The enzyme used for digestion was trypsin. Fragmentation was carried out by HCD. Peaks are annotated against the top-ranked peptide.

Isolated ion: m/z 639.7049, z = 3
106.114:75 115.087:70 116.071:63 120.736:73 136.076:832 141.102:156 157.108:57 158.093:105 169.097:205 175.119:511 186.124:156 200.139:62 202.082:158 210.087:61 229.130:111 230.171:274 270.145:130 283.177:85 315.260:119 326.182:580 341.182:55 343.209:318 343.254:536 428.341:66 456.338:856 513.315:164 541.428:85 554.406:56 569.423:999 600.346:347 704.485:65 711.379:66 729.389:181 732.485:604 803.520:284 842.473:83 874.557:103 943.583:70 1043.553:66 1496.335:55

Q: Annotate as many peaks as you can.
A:
569.423	b3
456.338	b2
136.076	imm Y
732.485	b4
326.182	y3-NH3
343.254	b1
175.119	y1
600.346	y6
343.209	y3
803.520	b5
230.171	cleaved tag
169.097	int. PA
729.389	y7
513.315	y5
202.082	int. SN
141.102	int. PA-CO
315.260	a1
229.130	y2-NH3
158.093	y1-NH3
874.557	b6
541.428	a3
842.473	y8
943.583	b7-H2O
428.341	a2
1043.553	y10
711.379	y7-H2O
157.108	y1-H2O

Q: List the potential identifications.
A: (tmt)-LLIYAASNLESGIPAR, 99%

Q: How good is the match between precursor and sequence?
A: Theoretical m/z = 639.7051, thus error = -0.3 ppm.

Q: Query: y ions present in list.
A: y1, y3, y5, y6, y7, y8 and y10.

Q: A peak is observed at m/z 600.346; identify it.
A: m/z 600.346 is due to y6, that is, the last 6 residues (SGIPAR), charge 1+.

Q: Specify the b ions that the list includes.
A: b1, b2, b3, b4, b5 and b6.